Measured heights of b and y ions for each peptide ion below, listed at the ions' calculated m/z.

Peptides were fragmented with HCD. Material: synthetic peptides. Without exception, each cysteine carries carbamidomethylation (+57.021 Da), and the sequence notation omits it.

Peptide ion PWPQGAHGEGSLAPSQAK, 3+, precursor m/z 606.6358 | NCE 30
m/z 147.113, Int. 3 <y1+>
m/z 218.150, Int. 4 <y2+>
m/z 284.139, Int. 38 <b2+>
m/z 346.208, Int. 2 <y3+>
m/z 387.688, Int. 1 <b7++>
m/z 433.241, Int. 2 <y4+>
m/z 530.293, Int. 25 <y5+>
m/z 552.747, Int. 1 <b11++>
m/z 591.299, Int. 3 <y12++>
m/z 601.330, Int. 8 <y6+>
m/z 609.289, Int. 1 <b12++>
m/z 637.309, Int. 1 <b6+>
m/z 644.807, Int. 1 <b13++>
m/z 655.328, Int. 6 <y14++>
m/z 714.414, Int. 2 <y7+>
m/z 719.358, Int. 2 <y15++>
m/z 767.884, Int. 100 <y16++>
m/z 801.446, Int. 1 <y8+>
m/z 858.468, Int. 6 <y9+>
m/z 860.924, Int. 5 <y17++>
m/z 1044.532, Int. 8 <y11+>
m/z 1181.591, Int. 3 <y12+>
m/z 1309.650, Int. 3 <y14+>

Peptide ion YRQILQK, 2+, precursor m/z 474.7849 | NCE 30
m/z 147.113, Int. 36 <y1+>
m/z 275.171, Int. 13 <y2+>
m/z 281.161, Int. 6 <b4++>
m/z 320.172, Int. 7 <b2+>
m/z 337.703, Int. 6 <b5++>
m/z 388.255, Int. 8 <y3+>
m/z 401.732, Int. 3 <b6++>
m/z 448.230, Int. 15 <b3+>
m/z 561.314, Int. 57 <b4+>
m/z 629.398, Int. 5 <y5+>
m/z 674.398, Int. 100 <b5+>
m/z 802.457, Int. 59 <b6+>

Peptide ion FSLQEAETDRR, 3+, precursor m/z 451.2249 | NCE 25
m/z 166.114, Int. 3 <y2++>
m/z 175.119, Int. 2 <y1+>
m/z 235.108, Int. 13 <b2+>
m/z 274.151, Int. 1 <y4++>
m/z 331.220, Int. 8 <y2+>
m/z 374.191, Int. 6 <y6++>
m/z 438.712, Int. 15 <y7++>
m/z 502.741, Int. 36 <y8++>
m/z 559.283, Int. 89 <y9++>
m/z 602.799, Int. 100 <y10++>

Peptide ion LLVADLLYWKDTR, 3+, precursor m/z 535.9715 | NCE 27
m/z 227.175, Int. 28 <b2+>
m/z 276.167, Int. 23 <y2+>
m/z 326.244, Int. 3 <b3+>
m/z 391.194, Int. 2 <y3+>
m/z 434.719, Int. 2 <y6++>
m/z 491.261, Int. 2 <y7++>
m/z 512.308, Int. 2 <b5+>
m/z 519.289, Int. 3 <y4+>
m/z 547.803, Int. 6 <y8++>
m/z 605.317, Int. 10 <y9++>
m/z 640.835, Int. 35 <y10++>
m/z 690.370, Int. 100 <y11++>
m/z 705.368, Int. 7 <y5+>
m/z 746.912, Int. 16 <y12++>
m/z 868.431, Int. 12 <y6+>
m/z 981.515, Int. 4 <y7+>
m/z 1094.599, Int. 1 <y8+>
m/z 1209.626, Int. 1 <y9+>

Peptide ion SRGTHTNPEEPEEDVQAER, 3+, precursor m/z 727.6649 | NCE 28
m/z 175.119, Int. 4 <y1+>
m/z 270.138, Int. 4 <b5++>
m/z 320.662, Int. 5 <b6++>
m/z 375.199, Int. 4 <y3+>
m/z 377.683, Int. 42 <b7++>
m/z 402.210, Int. 4 <b4+>
m/z 426.210, Int. 8 <b8++>
m/z 490.731, Int. 41 <b9++>
m/z 503.257, Int. 9 <y4+>
m/z 536.749, Int. 53 <y9++>
m/z 539.268, Int. 10 <b5+>
m/z 555.252, Int. 62 <b10++>
m/z 602.326, Int. 10 <y5+>
m/z 603.779, Int. 4 <b11++>
m/z 640.316, Int. 7 <b6+>
m/z 668.300, Int. 6 <b12++>
m/z 714.318, Int. 30 <y12++>
m/z 717.353, Int. 10 <y6+>
m/z 754.359, Int. 54 <b7+>
m/z 771.339, Int. 3 <y13++>
m/z 790.335, Int. 3 <b14++>
m/z 846.395, Int. 17 <y7+>
m/z 975.438, Int. 10 <y8+>
m/z 980.454, Int. 7 <b9+>
m/z 1072.491, Int. 100 <y9+>
m/z 1109.497, Int. 34 <b10+>
m/z 1201.533, Int. 21 <y10+>
m/z 1330.576, Int. 3 <y11+>
m/z 1427.629, Int. 17 <y12+>